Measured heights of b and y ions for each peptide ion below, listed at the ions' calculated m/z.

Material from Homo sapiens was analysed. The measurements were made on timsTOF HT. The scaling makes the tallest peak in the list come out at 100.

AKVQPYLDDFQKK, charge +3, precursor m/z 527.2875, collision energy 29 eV
[
> [690.862,100] <y11²⁺>
> [780.389,80] <y6>
> [641.327,70] <y10²⁺>
> [524.319,68] <b5>
> [447.240,63] <y7²⁺>
> [665.362,63] <y5>
> [403.266,60] <y3>
> [390.698,58] <y6²⁺>
> [275.208,56] <y2>
> [1056.536,55] <y8>
> [427.266,51] <b4>
> [550.335,49] <y4>
> [1030.520,45] <b9>
> [577.298,43] <y9²⁺>
> [893.473,43] <y7>
> [687.382,39] <b6>
> [915.493,38] <b8>
> [1153.589,30] <y9>
> [800.466,25] <b7>
]

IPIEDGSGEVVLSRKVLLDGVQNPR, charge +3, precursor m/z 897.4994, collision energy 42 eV
[
> [324.228,100] <b3>
> [898.474,67] <y8>
> [1240.677,61] <y23²⁺>
> [1184.135,47] <y22²⁺>
> [785.390,44] <y7>
> [670.363,43] <y6>
> [1011.068,41] <b19²⁺>
> [1119.614,41] <y21²⁺>
> [840.470,40] <b16²⁺>
> [953.554,39] <b18²⁺>
> [741.431,38] <y13²⁺>
> [897.041,36] <y16²⁺>
> [1011.558,35] <y9>
> [1289.203,34] <y24²⁺>
> [613.342,30] <y5>
> [1033.589,30] <y19²⁺>
> [453.271,27] <b4>
> [847.507,27] <y15²⁺>
> [898.415,27] <b9>
> [1096.552,27] <b11>
> [625.319,25] <b6>
> [897.012,25] <b17²⁺>
> [568.298,24] <b5>
> [1062.100,17] <y20²⁺>
]

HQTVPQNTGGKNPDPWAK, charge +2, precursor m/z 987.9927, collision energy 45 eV
[
> [266.125,100] <b2>
> [906.443,87] <b8>
> [501.282,75] <y4>
> [1020.486,63] <b10>
> [805.395,60] <b7>
> [466.241,58] <b4>
> [1170.590,52] <y11>
> [1474.703,52] <b14>
> [713.362,42] <y6>
> [367.172,41] <b3>
> [827.405,35] <y7>
> [955.500,35] <y8>
> [963.464,26] <b9>
> [691.352,23] <b6>
]

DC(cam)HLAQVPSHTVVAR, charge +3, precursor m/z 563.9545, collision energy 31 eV
[
> [866.484,100] <y8>
> [413.124,54] <b3>
> [545.341,52] <y5>
> [433.746,34] <y8²⁺>
> [769.432,34] <y7>
> [725.304,33] <b6>
> [444.293,28] <y4>
> [597.245,28] <b5>
> [824.372,25] <b7>
> [341.703,25] <y6²⁺>
> [582.828,18] <y11²⁺>
> [682.399,17] <y6>
> [526.208,13] <b4>
> [345.224,11] <y3>
> [965.553,10] <y9>
> [639.370,10] <y12²⁺>
> [707.899,10] <y13²⁺>
> [483.280,8] <y9²⁺>
> [385.219,4] <y7²⁺>
> [573.261,4] <b10²⁺>
> [1008.457,4] <b9>
> [1164.648,3] <y11>
> [276.065,3] <b2>
> [246.156,3] <y2>
> [623.785,3] <b11²⁺>
> [363.155,2] <b6²⁺>
> [673.320,2] <b12²⁺>
> [547.309,2] <y10²⁺>
> [1093.611,2] <y10>
> [263.608,2] <b4²⁺>
> [921.425,1] <b8>
> [722.854,1] <b13²⁺>
> [1277.732,1] <y12>
> [299.126,1] <b5²⁺>
> [758.372,1] <b14²⁺>
> [461.216,1] <b8²⁺>
> [412.690,1] <b7²⁺>
> [1145.516,1] <b10>
> [504.732,1] <b9²⁺>
]

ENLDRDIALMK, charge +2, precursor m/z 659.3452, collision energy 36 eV
[
> [462.274,100] <y4>
> [278.153,53] <y2>
> [1171.578,48] <b10>
> [856.416,46] <b7>
> [1040.537,44] <b9>
> [846.487,37] <y7>
> [743.332,30] <b6>
> [575.359,28] <y5>
> [391.237,26] <y3>
> [927.453,25] <b8>
]

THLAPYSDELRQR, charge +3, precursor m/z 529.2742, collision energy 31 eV
[
> [674.354,100] <y11²⁺>
> [582.294,74] <y9²⁺>
> [617.812,67] <y10²⁺>
> [352.198,22] <b3>
> [239.114,16] <b2>
> [351.206,12] <y5²⁺>
> [533.767,10] <y8²⁺>
> [572.363,9] <y4>
> [701.405,9] <y5>
> [423.235,8] <b4>
> [816.432,7] <y6>
> [1066.528,7] <y8>
> [903.464,6] <y7>
> [742.884,5] <y12²⁺>
> [286.685,5] <y4²⁺>
> [408.720,4] <y6²⁺>
> [1163.580,3] <y9>
> [683.351,3] <b6>
> [303.178,3] <y2>
> [452.236,2] <y7²⁺>
> [230.143,2] <y3²⁺>
> [770.383,2] <b7>
> [885.410,2] <b8>
> [520.288,2] <b5>
> [642.323,1] <b11²⁺>
> [706.352,1] <b12²⁺>
> [1234.617,1] <y10>
> [212.121,1] <b4²⁺>
> [1347.702,1] <y11>
> [459.279,1] <y3>
> [1014.453,1] <b9>
]

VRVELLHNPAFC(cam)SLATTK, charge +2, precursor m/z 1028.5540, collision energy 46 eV
[
> [533.329,100] <y5>
> [780.392,79] <y7>
> [961.558,76] <b8>
> [847.515,69] <b7>
> [420.245,62] <y4>
> [1095.550,37] <y10>
> [1572.820,25] <y14>
]

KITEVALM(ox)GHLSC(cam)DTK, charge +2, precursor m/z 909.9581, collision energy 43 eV
[
> [723.334,100] <y6>
> [917.415,93] <y8>
> [571.345,53] <b5>
> [1177.534,39] <y10>
> [1064.450,36] <y9>
> [1347.640,35] <y12>
> [610.250,29] <y5>
> [1248.571,29] <y11>
> [1209.666,24] <b11>
]

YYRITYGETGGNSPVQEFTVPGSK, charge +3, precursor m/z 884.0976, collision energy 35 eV
[
> [594.817,100] <y11²⁺>
> [388.219,90] <y4>
> [483.235,53] <b3>
> [695.354,52] <y13²⁺>
> [829.894,49] <b15²⁺>
> [893.923,43] <b16²⁺>
> [1031.979,42] <b18²⁺>
> [596.319,42] <b4>
> [1261.585,42] <b11>
> [588.335,42] <y6>
> [631.296,42] <b11²⁺>
> [688.318,38] <b12²⁺>
> [697.367,37] <b5>
> [1082.503,37] <b19²⁺>
> [780.360,36] <b14²⁺>
> [496.756,33] <y9²⁺>
> [234.145,29] <y2>
> [1046.494,29] <b8>
> [802.899,28] <y16²⁺>
> [752.376,27] <y15²⁺>
> [723.865,26] <y14²⁺>
> [487.287,25] <y5>
> [638.333,25] <y12²⁺>
> [1091.573,25] <y10>
> [731.833,24] <b13²⁺>
> [977.463,23] <y19²⁺>
> [958.445,21] <b17²⁺>
> [1147.542,21] <b9>
> [1188.626,21] <y11>
> [1027.987,19] <y20²⁺>
> [735.404,17] <y7>
> [1275.658,17] <y12>
> [860.430,16] <b6>
> [992.505,15] <y9>
> [1204.563,15] <b10>
> [864.446,14] <y8>
> [1462.660,14] <b13>
> [1446.722,13] <y14>
> [1132.037,13] <b20²⁺>
> [1244.111,13] <y23²⁺>
> [1375.628,13] <b12>
]

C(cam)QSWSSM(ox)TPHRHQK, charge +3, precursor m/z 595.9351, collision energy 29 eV
[
> [705.838,100] <y11²⁺>
> [376.129,79] <b3>
> [749.354,60] <y12²⁺>
> [612.799,58] <y10²⁺>
> [813.384,42] <y13²⁺>
> [412.230,34] <y3>
> [289.096,26] <b2>
> [802.443,20] <y6>
]

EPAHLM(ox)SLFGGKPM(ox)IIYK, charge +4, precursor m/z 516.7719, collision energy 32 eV
[
> [548.283,100] <b5>
> [423.260,90] <y3>
> [780.432,84] <y6>
> [585.323,69] <y10²⁺>
> [965.549,67] <y8>
> [683.380,60] <y5>
> [310.176,53] <y2>
> [511.789,46] <y9²⁺>
]

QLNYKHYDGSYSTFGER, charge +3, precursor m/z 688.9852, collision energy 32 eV
[
> [696.331,100] <y6>
> [912.403,68] <y15²⁺>
> [508.251,63] <y4>
> [531.754,52] <b8²⁺>
> [603.781,46] <b10²⁺>
> [1003.448,42] <y9>
> [305.153,37] <y5²⁺>
> [859.394,34] <y7>
> [855.381,32] <y14²⁺>
> [773.850,31] <y13²⁺>
> [728.828,29] <b12²⁺>
> [1118.475,29] <y10>
> [609.299,28] <y5>
> [430.201,27] <y7²⁺>
> [709.802,25] <y12²⁺>
> [779.352,23] <b13²⁺>
> [356.193,21] <b3>
> [946.427,21] <y8>
> [968.945,21] <y16²⁺>
> [474.240,20] <b7²⁺>
> [685.312,20] <b11²⁺>
> [560.265,19] <b9²⁺>
> [361.183,17] <y3>
> [1062.500,16] <b8>
> [502.228,15] <y9²⁺>
> [784.410,15] <b6>
> [242.150,14] <b2>
> [641.273,14] <y11²⁺>
> [304.162,12] <y2>
> [947.473,12] <b7>
> [647.351,12] <b5>
> [945.918,11] <b16²⁺>
> [1119.522,11] <b9>
> [559.741,9] <y10²⁺>
> [852.886,9] <b14²⁺>
> [1281.538,9] <y11>
> [1418.597,8] <y12>
]